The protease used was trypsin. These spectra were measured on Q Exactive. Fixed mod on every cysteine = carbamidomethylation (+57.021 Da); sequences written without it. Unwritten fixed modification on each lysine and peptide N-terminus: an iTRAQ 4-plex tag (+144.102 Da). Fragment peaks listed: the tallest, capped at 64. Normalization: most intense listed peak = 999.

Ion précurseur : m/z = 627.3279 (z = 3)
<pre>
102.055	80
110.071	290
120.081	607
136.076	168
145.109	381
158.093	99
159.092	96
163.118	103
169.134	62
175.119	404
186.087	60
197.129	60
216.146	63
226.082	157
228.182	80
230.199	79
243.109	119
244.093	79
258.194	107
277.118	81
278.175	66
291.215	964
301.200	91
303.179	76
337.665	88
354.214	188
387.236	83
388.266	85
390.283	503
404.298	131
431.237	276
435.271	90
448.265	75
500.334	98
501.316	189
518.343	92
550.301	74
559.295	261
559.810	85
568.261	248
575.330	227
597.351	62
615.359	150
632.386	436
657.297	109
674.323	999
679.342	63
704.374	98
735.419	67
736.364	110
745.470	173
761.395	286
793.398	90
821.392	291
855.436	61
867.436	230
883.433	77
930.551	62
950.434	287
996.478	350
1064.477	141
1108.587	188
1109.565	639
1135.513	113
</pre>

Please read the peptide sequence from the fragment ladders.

The precursor sits at m/z 627.3279 with charge 3+, so the neutral mass is 1878.962 Da.

y series, read from the C-terminus, starting from water plus a proton (19.018):
y1 291.215: +272.197 = K(+144.10)
y2 390.283: +99.068 = V
y3 518.343: +128.060 = Q
y4 632.386: +114.043 = N
y5 745.470: +113.084 = L/I
y7 930.551: +185.081 = a gap, perhaps A + N, or G + Q
Going from the last y ion to the whole peptide (MH+): 949.42 = a gap that this step does not resolve

b series, read from the N-terminus, starting from a proton (1.007):
b1 216.146: +215.139 = A with the terminal +144.10
b2 303.179: +87.033 = S
b3 431.237: +128.058 = Q
b4 559.295: +128.058 = Q
b5 674.323: +115.028 = D
b6 821.392: +147.069 = F
b7 950.434: +129.042 = E
b8 1064.477: +114.043 = N
b9 1135.513: +71.036 = A

ASQQDFENALNQVK matches; calculated mass 1878.968 Da. The mass differences alone cannot distinguish L from I.

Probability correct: 0.99
Annotated peaks:
mz,ion
674.32,b5
291.22,y1
120.08,imm F
390.28,y2
632.39,y4
145.11,tag ion
821.39,b6
950.43,b7
431.24,b3
559.30,b4
501.32,y3-NH3
745.47,y5
615.36,y4-NH3
1064.48,b8
243.11,int. NQ
1135.51,b9
657.30,b5-NH3
158.09,int. NA-CO
500.33,y3-H2O
518.34,y3
793.40,a6
277.12,int. FE
102.06,imm E
244.09,int. QD
303.18,b2
216.15,b1
930.55,y7
186.09,int. NA